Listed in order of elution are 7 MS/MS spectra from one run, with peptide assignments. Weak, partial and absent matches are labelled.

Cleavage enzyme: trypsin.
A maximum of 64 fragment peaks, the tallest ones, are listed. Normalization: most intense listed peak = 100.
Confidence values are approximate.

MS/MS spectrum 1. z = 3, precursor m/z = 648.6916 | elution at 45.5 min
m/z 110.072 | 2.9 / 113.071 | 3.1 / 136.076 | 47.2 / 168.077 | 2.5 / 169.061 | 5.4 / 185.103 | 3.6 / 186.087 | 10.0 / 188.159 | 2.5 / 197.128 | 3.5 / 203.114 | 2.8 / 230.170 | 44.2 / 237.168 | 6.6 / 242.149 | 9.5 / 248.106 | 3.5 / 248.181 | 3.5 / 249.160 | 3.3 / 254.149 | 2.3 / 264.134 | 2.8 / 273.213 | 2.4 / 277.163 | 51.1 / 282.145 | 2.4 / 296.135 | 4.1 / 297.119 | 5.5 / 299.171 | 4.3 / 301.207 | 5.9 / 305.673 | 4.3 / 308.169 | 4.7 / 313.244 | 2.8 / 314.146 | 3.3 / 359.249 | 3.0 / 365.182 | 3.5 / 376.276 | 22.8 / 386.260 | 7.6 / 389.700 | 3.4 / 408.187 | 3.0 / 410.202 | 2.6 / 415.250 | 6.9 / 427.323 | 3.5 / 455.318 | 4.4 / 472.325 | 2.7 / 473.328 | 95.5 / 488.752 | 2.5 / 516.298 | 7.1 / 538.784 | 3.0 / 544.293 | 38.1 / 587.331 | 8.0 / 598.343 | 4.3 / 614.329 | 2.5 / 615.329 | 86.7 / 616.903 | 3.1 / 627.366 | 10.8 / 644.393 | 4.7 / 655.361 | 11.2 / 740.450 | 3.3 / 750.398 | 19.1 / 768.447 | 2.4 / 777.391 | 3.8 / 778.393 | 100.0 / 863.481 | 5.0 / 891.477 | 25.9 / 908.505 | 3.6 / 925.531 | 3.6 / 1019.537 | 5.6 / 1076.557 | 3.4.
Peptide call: (+229.16)-ANEAYLQGQLGN(-17.03)PK(+229.16), probability 0.35; or (+229.16)-ANEAYLQGQ(-17.03)LGNPK(+229.16), probability 0.25
Identified fragments for the first candidate:
136.076: imm. Y
186.087: internal QG
230.170: whole tag
237.168: y2++
242.149: internal LQ
273.213: a1
277.163: y3-NH3++
299.171: internal LQG
301.207: b1
305.673: y4-NH3++
314.146: internal QGQ
359.249: y1-NH3
365.182: internal LGN(-17.03)P
376.276: y1
415.250: b2
455.318: y2-H2O
473.328: y2
516.298: a3
544.293: b3
587.331: a4
615.329: b4
627.366: y4
740.450: y5
750.398: a5
778.393: b5
863.481: a6
891.477: b6
908.505: y7-NH3
925.531: y7
1019.537: b7
1076.557: b8

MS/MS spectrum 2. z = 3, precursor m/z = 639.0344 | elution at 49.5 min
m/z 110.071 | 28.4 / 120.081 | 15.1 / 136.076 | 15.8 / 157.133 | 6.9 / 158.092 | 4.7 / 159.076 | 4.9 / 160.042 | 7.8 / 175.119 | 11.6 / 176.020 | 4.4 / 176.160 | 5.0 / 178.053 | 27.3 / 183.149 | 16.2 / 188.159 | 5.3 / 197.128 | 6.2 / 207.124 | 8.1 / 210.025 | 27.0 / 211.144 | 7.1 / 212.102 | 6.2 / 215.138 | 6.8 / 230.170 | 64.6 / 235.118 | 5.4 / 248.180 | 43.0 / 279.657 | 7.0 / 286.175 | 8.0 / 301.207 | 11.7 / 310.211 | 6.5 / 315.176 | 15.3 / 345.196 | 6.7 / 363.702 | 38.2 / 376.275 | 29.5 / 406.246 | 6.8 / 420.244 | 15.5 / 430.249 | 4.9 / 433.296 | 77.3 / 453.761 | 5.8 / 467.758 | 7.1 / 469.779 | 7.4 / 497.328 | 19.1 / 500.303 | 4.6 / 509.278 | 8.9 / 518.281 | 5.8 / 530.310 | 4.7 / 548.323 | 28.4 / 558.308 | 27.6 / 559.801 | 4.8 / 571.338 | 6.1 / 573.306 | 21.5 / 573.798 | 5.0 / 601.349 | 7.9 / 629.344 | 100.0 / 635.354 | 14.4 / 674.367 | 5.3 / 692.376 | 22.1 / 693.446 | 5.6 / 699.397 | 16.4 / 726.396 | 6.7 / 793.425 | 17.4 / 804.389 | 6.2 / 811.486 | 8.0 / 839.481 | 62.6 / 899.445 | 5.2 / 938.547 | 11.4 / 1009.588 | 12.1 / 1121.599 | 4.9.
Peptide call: (+229.16)-EAQAPIVAITGSN(+0.98)GK(+229.16), probability 0.98
Share of listed intensity explained: 56%
Identified fragments:
159.076: internal TG
183.149: internal PI-CO
197.128: internal IT-H2O
211.144: internal PI
215.138: internal IT
230.170: whole tag
286.175: internal AIT
310.211: internal PIV
376.275: y1
430.249: b2
433.296: y2
453.761: y7++
530.310: a3
548.323: y3
558.308: b3
601.349: a4
629.344: b4
635.354: y4
674.367: y5-H2O
692.376: y5
726.396: b5
793.425: y6
811.486: a6
839.481: b6
938.547: b7
1009.588: b8

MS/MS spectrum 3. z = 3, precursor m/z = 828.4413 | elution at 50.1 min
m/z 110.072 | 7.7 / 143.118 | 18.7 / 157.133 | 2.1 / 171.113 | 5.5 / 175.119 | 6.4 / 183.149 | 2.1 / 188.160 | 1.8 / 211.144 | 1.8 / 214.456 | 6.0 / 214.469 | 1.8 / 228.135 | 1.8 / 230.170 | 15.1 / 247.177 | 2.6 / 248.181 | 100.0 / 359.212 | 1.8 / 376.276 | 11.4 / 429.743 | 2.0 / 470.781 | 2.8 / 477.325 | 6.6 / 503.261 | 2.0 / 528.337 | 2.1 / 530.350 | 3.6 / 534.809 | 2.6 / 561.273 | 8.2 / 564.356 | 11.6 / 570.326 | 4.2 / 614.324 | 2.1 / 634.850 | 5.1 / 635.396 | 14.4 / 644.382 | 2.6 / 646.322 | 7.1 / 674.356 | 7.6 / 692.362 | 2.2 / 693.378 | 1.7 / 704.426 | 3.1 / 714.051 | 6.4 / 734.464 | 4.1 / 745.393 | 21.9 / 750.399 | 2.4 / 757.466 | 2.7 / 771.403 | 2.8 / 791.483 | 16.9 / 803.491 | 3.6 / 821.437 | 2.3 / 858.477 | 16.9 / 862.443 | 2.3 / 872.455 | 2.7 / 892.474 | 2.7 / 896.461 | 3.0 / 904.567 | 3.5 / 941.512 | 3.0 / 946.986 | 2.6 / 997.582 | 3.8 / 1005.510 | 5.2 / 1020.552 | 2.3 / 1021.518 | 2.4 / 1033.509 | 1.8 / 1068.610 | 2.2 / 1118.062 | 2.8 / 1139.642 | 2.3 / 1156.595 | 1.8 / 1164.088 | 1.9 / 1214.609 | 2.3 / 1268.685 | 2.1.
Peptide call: (+229.16)-ESDLALM(+15.99)TNAGTEIGVASTK(+229.16) via the M+1 peak, probability 0.99
Share of listed intensity explained: 37%
Identified fragments:
228.135: internal GVA
230.170: whole tag
359.212: b1
376.276: y1
477.325: y2
561.273: b3
564.356: y3
635.396: y4
674.356: b4
734.464: y5
745.393: b5
791.483: y6
858.477: b6
904.567: y7
941.512: b7-CH4SO
1005.510: b7

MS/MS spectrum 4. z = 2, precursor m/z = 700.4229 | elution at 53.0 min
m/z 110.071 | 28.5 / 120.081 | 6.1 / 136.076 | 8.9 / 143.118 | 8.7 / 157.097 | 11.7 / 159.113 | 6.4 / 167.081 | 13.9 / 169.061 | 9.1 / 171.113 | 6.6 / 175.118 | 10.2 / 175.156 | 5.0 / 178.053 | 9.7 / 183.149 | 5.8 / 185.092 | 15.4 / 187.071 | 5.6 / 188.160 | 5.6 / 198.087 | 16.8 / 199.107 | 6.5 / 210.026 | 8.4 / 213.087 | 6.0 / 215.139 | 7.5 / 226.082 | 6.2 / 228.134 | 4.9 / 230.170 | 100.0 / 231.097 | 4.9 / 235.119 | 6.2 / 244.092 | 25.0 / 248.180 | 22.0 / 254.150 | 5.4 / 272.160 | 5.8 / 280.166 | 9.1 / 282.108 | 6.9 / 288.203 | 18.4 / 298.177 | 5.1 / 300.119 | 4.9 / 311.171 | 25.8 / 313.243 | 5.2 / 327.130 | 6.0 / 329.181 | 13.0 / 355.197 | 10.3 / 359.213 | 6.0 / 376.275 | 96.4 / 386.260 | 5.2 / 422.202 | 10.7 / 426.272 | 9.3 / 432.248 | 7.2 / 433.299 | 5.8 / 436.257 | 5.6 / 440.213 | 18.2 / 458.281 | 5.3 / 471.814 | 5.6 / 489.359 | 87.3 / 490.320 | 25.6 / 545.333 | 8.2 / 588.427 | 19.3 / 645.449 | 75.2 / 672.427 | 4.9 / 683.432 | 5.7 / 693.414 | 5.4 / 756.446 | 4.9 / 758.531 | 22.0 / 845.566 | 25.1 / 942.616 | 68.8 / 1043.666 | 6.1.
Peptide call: EGGLTPSLGVLK(+229.16), probability 0.99
Share of listed intensity explained: 68%
Identified fragments:
143.118: internal GL-CO
157.097: internal GV
167.081: internal PS-H2O
169.061: b2-H2O
171.113: internal GL
185.092: internal PS
187.071: b2
199.107: internal TP
215.139: internal LT
226.082: b3-H2O
228.134: internal GGL
230.170: whole tag
244.092: b3
254.150: internal GLT-H2O
272.160: internal GLT
280.166: internal PSL-H2O
298.177: internal PSL
329.181: internal GGLT
355.197: internal PSLG
376.275: y1
440.213: b5-H2O
471.814: y7++
489.359: y2
588.427: y3
645.449: y4
758.531: y5
845.566: y6
942.616: y7
1043.666: y8

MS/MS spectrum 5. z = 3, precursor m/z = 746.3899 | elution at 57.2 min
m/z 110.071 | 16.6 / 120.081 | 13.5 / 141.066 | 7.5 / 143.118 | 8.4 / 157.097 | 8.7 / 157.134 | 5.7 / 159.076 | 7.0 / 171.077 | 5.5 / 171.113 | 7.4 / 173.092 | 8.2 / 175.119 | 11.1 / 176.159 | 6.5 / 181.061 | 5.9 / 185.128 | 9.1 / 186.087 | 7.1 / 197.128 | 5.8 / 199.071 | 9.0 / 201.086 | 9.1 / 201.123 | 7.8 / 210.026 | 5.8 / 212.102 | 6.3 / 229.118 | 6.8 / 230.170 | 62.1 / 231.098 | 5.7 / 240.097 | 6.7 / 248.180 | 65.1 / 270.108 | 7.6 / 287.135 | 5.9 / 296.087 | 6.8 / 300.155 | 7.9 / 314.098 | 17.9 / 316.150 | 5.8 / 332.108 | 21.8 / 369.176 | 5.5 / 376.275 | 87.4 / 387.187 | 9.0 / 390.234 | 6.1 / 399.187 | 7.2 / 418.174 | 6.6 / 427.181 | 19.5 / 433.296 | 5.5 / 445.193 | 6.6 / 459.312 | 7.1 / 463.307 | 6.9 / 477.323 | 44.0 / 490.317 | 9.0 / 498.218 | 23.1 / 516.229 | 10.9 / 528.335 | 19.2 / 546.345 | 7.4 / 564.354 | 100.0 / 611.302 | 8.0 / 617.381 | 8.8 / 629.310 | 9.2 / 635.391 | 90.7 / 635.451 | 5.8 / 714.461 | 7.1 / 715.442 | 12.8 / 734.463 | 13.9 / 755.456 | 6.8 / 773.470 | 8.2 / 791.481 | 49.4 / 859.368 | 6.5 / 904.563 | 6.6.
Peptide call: ESDLALMTNAGTEIGVASTK(+229.16), probability 0.99
Share of listed intensity explained: 72%
Identified fragments:
141.066: internal GT-H2O
143.118: internal IG-CO
157.097: internal GV
157.134: internal LA-CO
159.076: internal GT
171.113: internal IG
185.128: internal LA
186.087: internal NA
199.071: b2-H2O
201.123: internal DL-CO
229.118: internal DL
230.170: whole tag
231.098: internal TE
287.135: internal TNA
300.155: internal DLA
314.098: b3-H2O
316.150: internal SDL
332.108: b3
376.275: y1
387.187: internal SDLA
418.174: internal MTNA
427.181: b4-H2O
445.193: b4
459.312: y2-H2O
477.323: y2
498.218: b5-H2O
516.229: b5
546.345: y3-H2O
564.354: y3
611.302: b6-H2O
617.381: y4-H2O
629.310: b6
635.391: y4
734.463: y5
773.470: y6-H2O
791.481: y6
904.563: y7

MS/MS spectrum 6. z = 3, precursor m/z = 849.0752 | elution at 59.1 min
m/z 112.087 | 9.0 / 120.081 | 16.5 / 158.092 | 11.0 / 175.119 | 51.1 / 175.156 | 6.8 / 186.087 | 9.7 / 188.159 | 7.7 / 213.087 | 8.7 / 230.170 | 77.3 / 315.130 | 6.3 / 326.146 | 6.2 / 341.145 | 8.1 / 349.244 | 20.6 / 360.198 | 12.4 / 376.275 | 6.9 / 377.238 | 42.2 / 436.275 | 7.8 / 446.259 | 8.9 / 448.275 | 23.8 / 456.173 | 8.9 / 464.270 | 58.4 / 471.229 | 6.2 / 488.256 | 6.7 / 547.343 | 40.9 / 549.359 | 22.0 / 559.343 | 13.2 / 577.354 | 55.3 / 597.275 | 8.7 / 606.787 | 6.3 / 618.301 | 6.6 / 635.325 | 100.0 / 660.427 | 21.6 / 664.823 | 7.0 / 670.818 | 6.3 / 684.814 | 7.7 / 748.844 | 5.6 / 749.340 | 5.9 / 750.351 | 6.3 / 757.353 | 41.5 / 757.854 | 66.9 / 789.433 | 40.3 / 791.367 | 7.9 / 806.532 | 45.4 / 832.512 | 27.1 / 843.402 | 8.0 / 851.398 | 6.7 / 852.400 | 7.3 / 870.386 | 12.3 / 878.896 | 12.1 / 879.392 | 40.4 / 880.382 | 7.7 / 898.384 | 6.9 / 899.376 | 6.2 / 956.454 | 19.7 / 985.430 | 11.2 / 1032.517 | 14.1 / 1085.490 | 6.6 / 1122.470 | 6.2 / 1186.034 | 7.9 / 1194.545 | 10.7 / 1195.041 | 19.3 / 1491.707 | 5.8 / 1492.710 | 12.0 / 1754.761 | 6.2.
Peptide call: (+229.16)-FSLPDQDGEQVNLTDFQGQR and a sodium ion in place of a proton (+21.982 Da), position not fixed by the fragments, probability 0.90
Identified fragments:
112.087: imm. R-NH3
120.081: imm. F
158.092: y1-NH3
175.119: y1
186.087: internal QG
213.087: internal PD
230.170: whole tag
341.145: internal PDQ
349.244: a1
360.198: y3
377.238: b1
436.275: a2
446.259: b2-H2O
456.173: internal PDQD
464.270: b2
471.229: y4-NH3
488.256: y4
549.359: a3
559.343: b3-H2O
577.354: b3
618.301: y5-NH3
635.325: y5
748.844: y13-NH3++
749.340: y13-NH3++ iso1
750.351: y6
757.353: y13++
757.854: y13++ iso1
789.433: b5
843.402: p-NH3+++
851.398: y7
852.400: y7 iso1
870.386: y15-NH3++
878.896: y15++
1032.517: b7

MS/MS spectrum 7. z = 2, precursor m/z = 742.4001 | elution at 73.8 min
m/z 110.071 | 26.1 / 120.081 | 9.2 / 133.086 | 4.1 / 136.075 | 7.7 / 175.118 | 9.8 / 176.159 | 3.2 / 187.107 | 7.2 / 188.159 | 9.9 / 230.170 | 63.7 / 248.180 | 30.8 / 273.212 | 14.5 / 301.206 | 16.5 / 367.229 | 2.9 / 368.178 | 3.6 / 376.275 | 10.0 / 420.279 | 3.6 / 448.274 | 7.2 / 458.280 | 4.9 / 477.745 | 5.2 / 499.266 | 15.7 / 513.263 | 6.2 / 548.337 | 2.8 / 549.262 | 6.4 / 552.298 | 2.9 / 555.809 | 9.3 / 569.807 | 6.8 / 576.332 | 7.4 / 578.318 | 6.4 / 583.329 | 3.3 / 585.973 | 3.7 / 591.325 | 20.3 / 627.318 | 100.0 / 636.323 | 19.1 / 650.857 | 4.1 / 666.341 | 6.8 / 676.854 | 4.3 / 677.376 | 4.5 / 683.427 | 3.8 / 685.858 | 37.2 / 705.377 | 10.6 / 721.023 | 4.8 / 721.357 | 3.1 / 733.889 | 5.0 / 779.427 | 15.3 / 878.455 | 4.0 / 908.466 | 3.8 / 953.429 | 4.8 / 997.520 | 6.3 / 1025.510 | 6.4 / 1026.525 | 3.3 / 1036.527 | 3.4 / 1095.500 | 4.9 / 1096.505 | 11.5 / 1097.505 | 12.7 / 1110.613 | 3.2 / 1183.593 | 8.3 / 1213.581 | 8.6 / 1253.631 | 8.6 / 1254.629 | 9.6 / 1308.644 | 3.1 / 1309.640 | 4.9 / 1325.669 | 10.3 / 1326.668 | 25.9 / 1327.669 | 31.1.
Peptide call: (+229.16)-AFQELNAIDVL with a sodium ion in place of a proton (+21.982 Da); the site is not settled, probability 0.90
Identified fragments:
120.081: imm. F
230.170: whole tag
273.212: a1
301.206: b1
368.178: y3
420.279: a2
448.274: b2
548.337: a3
552.298: y5
576.332: b3
666.341: y6
677.376: a4
705.377: b4
733.889: p-NH3++
779.427: y7
908.466: y8
1036.527: y9
1183.593: y10
1253.631: b9
1254.629: b9 iso1